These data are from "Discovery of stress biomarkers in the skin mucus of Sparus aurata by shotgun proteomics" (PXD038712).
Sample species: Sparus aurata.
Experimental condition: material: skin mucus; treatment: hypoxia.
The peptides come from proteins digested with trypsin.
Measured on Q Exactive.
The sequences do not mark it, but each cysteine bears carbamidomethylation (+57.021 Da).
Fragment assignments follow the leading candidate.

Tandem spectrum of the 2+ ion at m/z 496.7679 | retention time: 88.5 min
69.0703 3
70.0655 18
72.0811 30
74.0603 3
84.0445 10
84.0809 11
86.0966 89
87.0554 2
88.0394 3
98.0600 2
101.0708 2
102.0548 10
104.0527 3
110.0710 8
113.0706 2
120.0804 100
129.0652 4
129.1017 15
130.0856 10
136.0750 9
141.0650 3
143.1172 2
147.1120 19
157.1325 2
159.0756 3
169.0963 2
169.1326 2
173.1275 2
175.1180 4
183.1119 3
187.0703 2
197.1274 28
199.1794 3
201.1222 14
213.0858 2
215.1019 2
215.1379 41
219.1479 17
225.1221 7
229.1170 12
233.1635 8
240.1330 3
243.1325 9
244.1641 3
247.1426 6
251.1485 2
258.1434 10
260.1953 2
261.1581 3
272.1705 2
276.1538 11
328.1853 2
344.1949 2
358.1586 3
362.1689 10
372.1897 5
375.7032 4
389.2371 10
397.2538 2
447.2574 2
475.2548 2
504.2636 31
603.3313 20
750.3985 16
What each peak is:
147.1120: y1 +K
276.1538: y2 +E
389.2371: y3 +L
504.2636: y4 +D
603.3313: y5 +V
750.3985: y6 +F
375.7032: y6 2+
243.1325: b2 +EL
129.1017: y1-H2O
130.0856: y1-NH3
258.1434: y2-H2O
225.1221: b2-H2O
372.1897: b3-H2O
102.0548: a1
215.1379: a2
201.1222: internal DL-CO
215.1019: internal VD
219.1479: internal FV-CO
229.1170: internal DL
233.1635: internal LF-CO
247.1426: internal FV
261.1581: internal LF
328.1853: internal VDL
358.1586: internal DLE
362.1689: internal FVD
475.2548: internal LFVD
72.0811: V immonium
84.0445: E-H2O immonium
84.0809: K-NH3 immonium
86.0966: L/I immonium
88.0394: D immonium
120.0804: F immonium
Suggested sequence: ELFVDLEK (prob. 0.99)
Modifications: none | Chemical formula: C46H73N9O15 | Theoretical neutral mass: 991.5226 Da | Intensity explained: 81% | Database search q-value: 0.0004 | Species: Sparus aurata